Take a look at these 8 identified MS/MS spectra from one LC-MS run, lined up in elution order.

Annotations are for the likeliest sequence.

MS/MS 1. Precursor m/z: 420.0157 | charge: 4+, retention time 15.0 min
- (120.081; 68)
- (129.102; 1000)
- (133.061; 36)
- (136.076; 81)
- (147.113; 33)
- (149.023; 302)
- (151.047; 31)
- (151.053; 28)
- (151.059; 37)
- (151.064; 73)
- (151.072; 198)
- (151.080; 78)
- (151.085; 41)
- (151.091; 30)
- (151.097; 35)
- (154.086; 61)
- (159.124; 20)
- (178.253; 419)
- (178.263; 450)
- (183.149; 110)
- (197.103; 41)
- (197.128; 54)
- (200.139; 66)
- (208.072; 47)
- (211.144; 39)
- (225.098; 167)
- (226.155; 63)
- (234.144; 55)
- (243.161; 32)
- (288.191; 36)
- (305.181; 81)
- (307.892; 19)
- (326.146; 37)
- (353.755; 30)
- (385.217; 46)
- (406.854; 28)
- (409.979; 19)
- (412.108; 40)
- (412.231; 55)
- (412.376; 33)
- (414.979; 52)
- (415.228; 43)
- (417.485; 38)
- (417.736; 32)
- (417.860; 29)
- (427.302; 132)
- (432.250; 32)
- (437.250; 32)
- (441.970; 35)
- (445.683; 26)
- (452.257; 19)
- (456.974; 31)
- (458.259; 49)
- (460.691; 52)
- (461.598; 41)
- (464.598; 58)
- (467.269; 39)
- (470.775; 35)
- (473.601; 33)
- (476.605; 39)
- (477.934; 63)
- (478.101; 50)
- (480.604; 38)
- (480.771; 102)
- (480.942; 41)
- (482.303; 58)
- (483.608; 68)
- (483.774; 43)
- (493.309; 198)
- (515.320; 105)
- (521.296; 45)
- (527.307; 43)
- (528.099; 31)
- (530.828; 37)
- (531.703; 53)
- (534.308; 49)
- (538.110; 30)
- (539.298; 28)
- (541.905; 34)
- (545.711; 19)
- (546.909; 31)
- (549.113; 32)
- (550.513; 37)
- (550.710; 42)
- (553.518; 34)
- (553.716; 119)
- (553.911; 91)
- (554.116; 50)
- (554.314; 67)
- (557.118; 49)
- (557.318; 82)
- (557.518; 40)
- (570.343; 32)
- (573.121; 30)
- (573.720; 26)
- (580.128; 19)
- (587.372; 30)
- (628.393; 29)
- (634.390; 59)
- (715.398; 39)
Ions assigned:
ion	m/z
y1 +K	147.11
y2 +S	234.14
y3 +A	305.18
y5 +PL	515.32
y7 +AE	715.40
y9(2+) +PK	470.78
y11(2+) +KA	570.34
y12(2+) +K	634.39
y14(3+) +PI	493.31
b2 +AK	200.14
y1-H2O	129.10
b4-NH3(2+)	197.13
Top hit: AKPIKKAPKAEPLASK
Conf.: 90%
Molecular formula: C77H137N21O20; Monoisotopic mass: 1676.0349 Da; From protein: Receptor expression-enhancing protein 2 (REEP2, Q9BRK0); Protein positions: 220-235; Organism: Homo sapiens

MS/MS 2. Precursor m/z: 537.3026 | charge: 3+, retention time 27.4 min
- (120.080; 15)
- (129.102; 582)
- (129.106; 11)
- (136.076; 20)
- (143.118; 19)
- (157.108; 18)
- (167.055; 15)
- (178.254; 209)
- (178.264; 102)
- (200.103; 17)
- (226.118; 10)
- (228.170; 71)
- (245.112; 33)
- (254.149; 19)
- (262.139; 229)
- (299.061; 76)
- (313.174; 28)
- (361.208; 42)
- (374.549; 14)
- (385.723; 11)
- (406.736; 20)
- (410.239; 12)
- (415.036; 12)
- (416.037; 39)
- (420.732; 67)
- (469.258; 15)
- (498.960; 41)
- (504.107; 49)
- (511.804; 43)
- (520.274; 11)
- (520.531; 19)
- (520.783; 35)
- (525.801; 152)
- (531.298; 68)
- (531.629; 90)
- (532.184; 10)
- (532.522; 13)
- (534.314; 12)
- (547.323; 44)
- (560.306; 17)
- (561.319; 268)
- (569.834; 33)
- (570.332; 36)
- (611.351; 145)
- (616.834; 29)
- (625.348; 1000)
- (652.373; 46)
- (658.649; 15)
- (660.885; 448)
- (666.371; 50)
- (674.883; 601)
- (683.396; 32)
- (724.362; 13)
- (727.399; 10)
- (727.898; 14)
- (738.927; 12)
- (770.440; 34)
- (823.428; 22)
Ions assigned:
ion	m/z
y2 +KD	262.14
y3 +V	361.21
y5 +AQ	560.31
y7 +PI	770.44
y7(2+)	385.72
y13(2+)	727.40
b4(2+)	254.15
b7(2+) +AYV	420.73
b8(2+) +P	469.26
b9(2+) +I	525.80
b10(2+) +A	561.32
b11(2+) +Q	625.35
b12(2+) +V	674.88
b13(2+) +K	738.93
y2-NH3	245.11
b6-NH3	724.36
b7-NH3	823.43
b11-NH3(2+)	616.83
b12-NH3(2+)	666.37
precursor-H2O(3+)	531.30
precursor-NH3(3+)	531.63
int(AQ)	200.10
int(VK)	228.17
int(PIAQ)	410.24
Imm-Y	136.08
y13(2+) M+1	727.90
Top hit: RHGRAYVPIAQVKD
Conf.: 99%
Molecular formula: C71H116N24O19; Monoisotopic mass: 1608.8849 Da; From protein: Transmembrane glycoprotein NMB (GPNMB, Q14956); Protein positions: 215-228; Organism: Homo sapiens

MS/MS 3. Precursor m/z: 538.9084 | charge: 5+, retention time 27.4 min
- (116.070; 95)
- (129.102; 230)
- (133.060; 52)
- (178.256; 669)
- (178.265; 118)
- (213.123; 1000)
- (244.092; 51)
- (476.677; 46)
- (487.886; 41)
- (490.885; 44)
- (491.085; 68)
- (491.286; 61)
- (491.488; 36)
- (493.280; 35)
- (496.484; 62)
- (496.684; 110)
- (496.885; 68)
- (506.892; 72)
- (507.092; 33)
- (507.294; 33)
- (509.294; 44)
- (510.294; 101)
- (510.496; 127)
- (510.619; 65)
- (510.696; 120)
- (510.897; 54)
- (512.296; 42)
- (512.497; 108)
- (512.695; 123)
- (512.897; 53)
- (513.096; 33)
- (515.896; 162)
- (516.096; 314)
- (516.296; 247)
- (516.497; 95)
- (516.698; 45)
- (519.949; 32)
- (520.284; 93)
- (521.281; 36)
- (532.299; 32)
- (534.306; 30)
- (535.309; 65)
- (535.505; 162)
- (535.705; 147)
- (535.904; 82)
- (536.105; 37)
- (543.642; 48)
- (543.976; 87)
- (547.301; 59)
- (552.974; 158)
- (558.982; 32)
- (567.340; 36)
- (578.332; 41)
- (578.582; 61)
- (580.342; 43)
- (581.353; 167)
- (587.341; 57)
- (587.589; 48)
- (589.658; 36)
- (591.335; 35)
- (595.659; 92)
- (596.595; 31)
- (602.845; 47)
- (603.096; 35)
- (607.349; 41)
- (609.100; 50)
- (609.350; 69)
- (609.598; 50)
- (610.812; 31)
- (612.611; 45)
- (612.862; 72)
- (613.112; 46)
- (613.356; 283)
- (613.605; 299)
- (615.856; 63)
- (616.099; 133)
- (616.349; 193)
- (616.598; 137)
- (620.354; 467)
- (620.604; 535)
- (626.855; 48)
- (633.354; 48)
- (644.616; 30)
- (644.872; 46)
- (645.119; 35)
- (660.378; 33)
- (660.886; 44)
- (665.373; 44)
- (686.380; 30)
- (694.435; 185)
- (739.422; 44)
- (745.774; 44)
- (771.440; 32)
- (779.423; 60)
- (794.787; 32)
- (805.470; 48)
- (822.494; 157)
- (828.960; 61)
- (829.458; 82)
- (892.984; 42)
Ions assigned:
ion	m/z
y1 +P	116.07
y2 +P	213.12
y6	665.37
y10(2+)	567.34
y11(2+) +W	660.38
y13(2+) +GT	739.42
y13(3+)	493.28
b2 +DQ	244.09
b10(2+)	607.35
b12(2+) +GT	686.38
b13(2+) +W	779.42
b13(3+)	519.95
b14(2+) +V	828.96
b14(3+)	552.97
b15(2+) +Q	892.98
b15(3+)	595.66
b16(3+) +L	633.35
y9-NH3(2+)	509.29
b11-H2O(2+)	626.86
precursor-H2O(5+)	535.31
precursor-NH3(5+)	535.51
precursor-NH3(5+) M+1	535.71
precursor-NH3(5+) M+2	535.90
precursor-NH3(5+) M+3	536.11
b14(2+) M+1	829.46
Top hit: DQKKKEAKEKGTWVQLKRQPAPP
Conf.: 90%
Molecular formula: C120H200N36O34; Monoisotopic mass: 2689.5028 Da; From protein: Large ribosomal subunit protein eL21 (RPL21, P46778); Protein positions: 113-135; Organism: Homo sapiens

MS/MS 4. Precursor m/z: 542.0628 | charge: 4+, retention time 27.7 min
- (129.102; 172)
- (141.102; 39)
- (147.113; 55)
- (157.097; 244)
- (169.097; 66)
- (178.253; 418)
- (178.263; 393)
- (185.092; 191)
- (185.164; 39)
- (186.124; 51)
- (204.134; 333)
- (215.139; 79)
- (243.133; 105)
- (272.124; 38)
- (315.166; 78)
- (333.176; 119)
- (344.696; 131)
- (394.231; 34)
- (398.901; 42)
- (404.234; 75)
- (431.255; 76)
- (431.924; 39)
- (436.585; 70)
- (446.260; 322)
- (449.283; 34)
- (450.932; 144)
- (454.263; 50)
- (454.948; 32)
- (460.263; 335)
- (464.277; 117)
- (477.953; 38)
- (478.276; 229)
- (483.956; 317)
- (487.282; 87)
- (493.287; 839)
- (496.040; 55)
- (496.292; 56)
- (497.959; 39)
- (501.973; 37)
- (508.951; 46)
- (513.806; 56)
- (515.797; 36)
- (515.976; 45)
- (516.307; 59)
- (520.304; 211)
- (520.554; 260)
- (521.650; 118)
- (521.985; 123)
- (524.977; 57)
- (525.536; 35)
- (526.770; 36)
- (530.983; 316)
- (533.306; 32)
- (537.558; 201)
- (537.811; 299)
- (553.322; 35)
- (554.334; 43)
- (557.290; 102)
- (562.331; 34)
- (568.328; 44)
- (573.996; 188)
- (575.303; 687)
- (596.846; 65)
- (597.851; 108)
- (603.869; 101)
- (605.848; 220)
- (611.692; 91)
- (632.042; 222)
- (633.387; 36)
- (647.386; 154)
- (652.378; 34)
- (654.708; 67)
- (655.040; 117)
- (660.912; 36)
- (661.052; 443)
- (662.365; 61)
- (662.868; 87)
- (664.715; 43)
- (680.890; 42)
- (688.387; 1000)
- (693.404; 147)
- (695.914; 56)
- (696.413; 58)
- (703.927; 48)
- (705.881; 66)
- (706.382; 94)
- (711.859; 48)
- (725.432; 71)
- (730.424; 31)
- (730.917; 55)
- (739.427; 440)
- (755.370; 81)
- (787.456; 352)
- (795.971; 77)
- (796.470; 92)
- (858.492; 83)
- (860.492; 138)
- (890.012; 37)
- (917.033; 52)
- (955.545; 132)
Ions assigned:
ion	m/z
y1 +K	147.11
y2 +G	204.13
y3 +E	333.18
y4 +L	446.26
y5 +E	575.30
y6 +L	688.39
y6(2+)	344.70
y7 +V	787.46
y7(2+)	394.23
y8 +A	858.49
y9 +P	955.55
y9(2+)	478.28
y17(3+)	632.04
y18(3+) +S	661.05
y18(4+)	496.04
y19(3+) +P	693.40
y19(4+)	520.30
b2 +SP	185.09
b3 +S	272.12
b11(2+)	605.85
b11(3+)	404.23
b12(3+) +P	436.59
b13(3+) +A	460.26
b14(2+) +V	739.43
b14(3+)	493.29
b15(2+) +L	795.97
b15(3+)	530.98
b16(2+) +E	860.49
b16(3+)	574.00
b17(2+) +L	917.03
b17(3+)	611.69
b18(3+) +E	654.71
y1-H2O	129.10
y2-H2O	186.12
y3-H2O	315.17
y5-H2O	557.29
b11-H2O(2+)	596.85
b13-H2O(2+)	680.89
b14-H2O(2+)	730.42
b14-NH3(2+)	730.92
a2	157.10
precursor-H2O(4+)	537.56
precursor-NH3(4+)	537.81
int(PA-CO)	141.10
int(PA)	169.10
int(LE-CO)	215.14
int(LE)	243.13
y18(4+) M+1	496.29
y19(4+) M+1	520.55
b18(3+) M+1	655.04
b15(2+) M+1	796.47
Top hit: SPSPKRATKKEPAVLELEGK
Conf.: 99%
Molecular formula: C95H165N27O30; Monoisotopic mass: 2164.2216 Da; From protein: Adenylyl cyclase-associated protein 1 (CAP1, Q01518); Protein positions: 308-327; Organism: Homo sapiens

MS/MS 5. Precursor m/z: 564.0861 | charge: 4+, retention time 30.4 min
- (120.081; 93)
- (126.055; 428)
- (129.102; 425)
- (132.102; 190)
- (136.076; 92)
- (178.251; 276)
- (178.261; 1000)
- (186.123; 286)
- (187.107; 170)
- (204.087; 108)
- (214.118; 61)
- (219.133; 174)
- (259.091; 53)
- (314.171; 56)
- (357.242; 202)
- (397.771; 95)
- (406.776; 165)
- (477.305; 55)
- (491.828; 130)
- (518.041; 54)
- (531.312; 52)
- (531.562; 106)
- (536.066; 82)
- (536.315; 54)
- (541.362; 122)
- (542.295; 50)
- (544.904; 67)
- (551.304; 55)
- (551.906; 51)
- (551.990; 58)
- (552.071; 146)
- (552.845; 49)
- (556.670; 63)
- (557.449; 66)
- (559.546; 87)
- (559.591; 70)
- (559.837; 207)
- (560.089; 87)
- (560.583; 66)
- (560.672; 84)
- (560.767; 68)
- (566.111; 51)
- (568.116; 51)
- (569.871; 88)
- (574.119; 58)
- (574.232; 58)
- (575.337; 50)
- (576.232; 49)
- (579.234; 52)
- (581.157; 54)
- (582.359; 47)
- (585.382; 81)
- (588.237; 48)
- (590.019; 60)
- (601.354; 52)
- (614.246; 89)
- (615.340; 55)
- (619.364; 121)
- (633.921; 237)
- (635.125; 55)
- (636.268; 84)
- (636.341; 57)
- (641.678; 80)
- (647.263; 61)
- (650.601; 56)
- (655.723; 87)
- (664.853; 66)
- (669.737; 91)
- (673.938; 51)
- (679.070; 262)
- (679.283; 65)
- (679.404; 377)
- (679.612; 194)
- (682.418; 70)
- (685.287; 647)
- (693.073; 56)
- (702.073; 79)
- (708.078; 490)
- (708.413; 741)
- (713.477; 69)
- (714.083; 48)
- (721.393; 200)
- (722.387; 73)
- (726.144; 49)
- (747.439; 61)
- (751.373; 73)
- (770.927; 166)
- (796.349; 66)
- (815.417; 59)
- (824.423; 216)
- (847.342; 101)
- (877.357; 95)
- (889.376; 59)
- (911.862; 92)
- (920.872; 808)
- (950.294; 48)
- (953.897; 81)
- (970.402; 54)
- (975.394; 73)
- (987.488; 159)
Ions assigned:
ion	m/z
y1 +L	132.10
y2 +S	219.13
y8	824.42
y9 +Y	987.49
y12(2+) +VGK	636.34
y14(2+) +GI	721.39
y15(2+) +V	770.93
b5	585.38
b6 +K	713.48
b6(2+)	357.24
b7(2+) +V	406.78
b9(2+) +GI	491.83
b10(2+) +V	541.36
b11(2+) +G	569.87
b12(2+) +K	633.92
b13(3+) +Y	477.31
b19(3+)	679.07
b20(3+) +S	708.08
b7-H2O(2+)	397.77
Imm-Y	136.08
b19(3+) M+1	679.40
b20(3+) M+1	708.41
Top hit: AKRTKKVGIVGKYGTRYGASL
Conf.: 99%
Molecular formula: C101H173N31O27; Monoisotopic mass: 2252.3117 Da; From protein: Large ribosomal subunit protein eL43 (RPL37A, P61513); Protein positions: 2-22; Organism: Homo sapiens

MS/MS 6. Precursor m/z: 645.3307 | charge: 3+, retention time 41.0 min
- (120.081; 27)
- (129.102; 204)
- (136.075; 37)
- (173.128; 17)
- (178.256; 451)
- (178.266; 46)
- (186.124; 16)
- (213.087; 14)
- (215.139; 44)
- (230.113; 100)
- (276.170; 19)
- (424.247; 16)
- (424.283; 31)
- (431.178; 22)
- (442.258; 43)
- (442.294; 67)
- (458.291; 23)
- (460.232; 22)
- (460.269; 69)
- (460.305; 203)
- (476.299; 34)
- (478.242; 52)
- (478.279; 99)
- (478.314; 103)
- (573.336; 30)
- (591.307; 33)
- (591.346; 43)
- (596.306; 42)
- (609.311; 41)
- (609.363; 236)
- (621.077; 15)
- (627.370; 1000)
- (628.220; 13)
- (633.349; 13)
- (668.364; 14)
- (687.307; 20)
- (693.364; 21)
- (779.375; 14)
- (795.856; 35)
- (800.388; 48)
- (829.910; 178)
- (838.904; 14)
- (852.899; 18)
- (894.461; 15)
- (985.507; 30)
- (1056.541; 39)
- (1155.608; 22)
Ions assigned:
ion	m/z
y6	687.31
y7 +L	800.39
y9 +GK	985.51
y10 +A	1056.54
y11 +V	1155.61
y13(2+) +MV	693.36
y16(2+) +GSE	829.91
y17(3+) +K	596.31
b2 +FK	276.17
b7	779.38
y2-H2O	213.09
Imm-F	120.08
Top hit: FKGSEMVVAGKLQDRGPD
Conf.: 90%
Molecular formula: C83H136N24O27S; Monoisotopic mass: 1932.9727 Da; From protein: Inter-alpha-trypsin inhibitor heavy chain H4 (ITIH4, Q14624); Protein positions: 486-503; Organism: Homo sapiens

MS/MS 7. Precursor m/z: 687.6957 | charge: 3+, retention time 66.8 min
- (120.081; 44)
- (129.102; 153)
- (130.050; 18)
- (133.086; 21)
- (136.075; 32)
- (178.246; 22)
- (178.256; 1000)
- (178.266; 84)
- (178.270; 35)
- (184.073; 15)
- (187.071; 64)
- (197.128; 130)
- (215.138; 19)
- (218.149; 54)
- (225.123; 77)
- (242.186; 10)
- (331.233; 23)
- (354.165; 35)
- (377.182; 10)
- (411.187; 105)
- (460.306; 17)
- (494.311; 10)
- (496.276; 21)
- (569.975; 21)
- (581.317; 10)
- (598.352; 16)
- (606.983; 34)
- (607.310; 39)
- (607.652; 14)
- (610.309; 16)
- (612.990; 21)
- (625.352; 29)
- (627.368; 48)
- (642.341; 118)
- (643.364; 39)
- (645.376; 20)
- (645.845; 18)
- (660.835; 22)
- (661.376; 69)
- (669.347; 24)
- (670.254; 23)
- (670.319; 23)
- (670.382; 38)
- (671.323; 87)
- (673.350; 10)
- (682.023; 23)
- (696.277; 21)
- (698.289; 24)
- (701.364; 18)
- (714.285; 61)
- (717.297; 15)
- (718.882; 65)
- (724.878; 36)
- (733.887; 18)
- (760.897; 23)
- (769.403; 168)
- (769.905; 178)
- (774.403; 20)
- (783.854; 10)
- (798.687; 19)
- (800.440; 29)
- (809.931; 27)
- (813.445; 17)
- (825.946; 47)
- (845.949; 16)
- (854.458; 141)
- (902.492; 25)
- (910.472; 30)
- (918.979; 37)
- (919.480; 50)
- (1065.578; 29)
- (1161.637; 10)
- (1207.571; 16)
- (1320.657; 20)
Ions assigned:
ion	m/z
y2 +KA	218.15
y3 +L	331.23
y7	774.40
y8 +K	902.49
y10 +MK	1161.64
y10(2+)	581.32
y12(2+) +FQ	718.88
y13(2+) +T	769.40
y14(2+) +L	825.95
y15(2+) +G	854.46
y15(3+)	569.98
y16(2+) +E	918.98
y16(3+)	612.99
b2 +[Gln->pyro-Glu]-QL	225.12
b3 +E	354.17
b4 +G	411.19
b12(2+)	701.36
y6-H2O	642.34
y13-NH3(2+)	760.90
y15-NH3(2+)	845.95
y16-NH3(2+)	910.47
b6-H2O	607.31
a2	197.13
precursor-NH3(3+)	682.02
int(TFQ)	377.18
Imm-F	120.08
y13(2+) M+1	769.91
y16(2+) M+1	919.48
Top hit: [Gln->pyro-Glu]-QLEGLTFQMKKNAEELKA
Conf.: 99%
Molecular formula: C91H149N23O29S; Monoisotopic mass: 2060.0612 Da; From protein: Apolipoprotein A-IV (APOA4, P06727); Protein positions: 237-254; Organism: Homo sapiens

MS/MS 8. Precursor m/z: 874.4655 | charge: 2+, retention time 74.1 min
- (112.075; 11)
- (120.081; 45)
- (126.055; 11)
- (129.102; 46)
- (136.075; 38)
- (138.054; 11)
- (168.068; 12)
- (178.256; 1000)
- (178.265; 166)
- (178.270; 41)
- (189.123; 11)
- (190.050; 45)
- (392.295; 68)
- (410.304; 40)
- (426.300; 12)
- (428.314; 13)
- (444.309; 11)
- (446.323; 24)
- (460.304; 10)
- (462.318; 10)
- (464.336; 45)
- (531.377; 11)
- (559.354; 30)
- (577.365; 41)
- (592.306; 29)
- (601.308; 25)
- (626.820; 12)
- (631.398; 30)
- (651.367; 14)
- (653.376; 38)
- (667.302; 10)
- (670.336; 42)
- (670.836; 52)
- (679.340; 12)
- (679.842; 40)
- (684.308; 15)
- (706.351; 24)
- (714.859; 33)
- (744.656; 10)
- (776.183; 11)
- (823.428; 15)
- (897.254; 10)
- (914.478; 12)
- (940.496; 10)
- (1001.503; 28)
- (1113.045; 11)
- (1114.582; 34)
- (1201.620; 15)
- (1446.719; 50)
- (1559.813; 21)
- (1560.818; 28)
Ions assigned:
ion	m/z
y2 +IG	189.12
b8	914.48
b9 +S	1001.50
b10 +L	1114.58
b11 +S	1201.62
b11(2+)	601.31
b14 +SSA	1446.72
b15 +L	1559.81
b11-H2O(2+)	592.31
b13-H2O(2+)	679.34
b13-NH3(2+)	679.84
b14-H2O(2+)	714.86
a2	129.10
Imm-F	120.08
b15 M+1	1560.82
Top hit: VGPLREDFSLSSSALIG
Conf.: 90%
Molecular formula: C77H126N20O26; Monoisotopic mass: 1746.9152 Da; From protein: Amyloid beta precursor like protein 2 (APLP2, Q06481); Protein positions: 681-697; Organism: Homo sapiens

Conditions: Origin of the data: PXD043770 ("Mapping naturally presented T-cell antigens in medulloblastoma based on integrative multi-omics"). In terms of species, the sample is from Homo sapiens. Conditions of this sample: material: brain tumor tissue; clinical group: medulloblastoma; extract: HLA class II immunoprecipitation (Tü39 and L243). Proteolytic digestion was not part of the sample preparation. For these measurements the instrument was Orbitrap Fusion Lumos and fragmentation was done by HCD.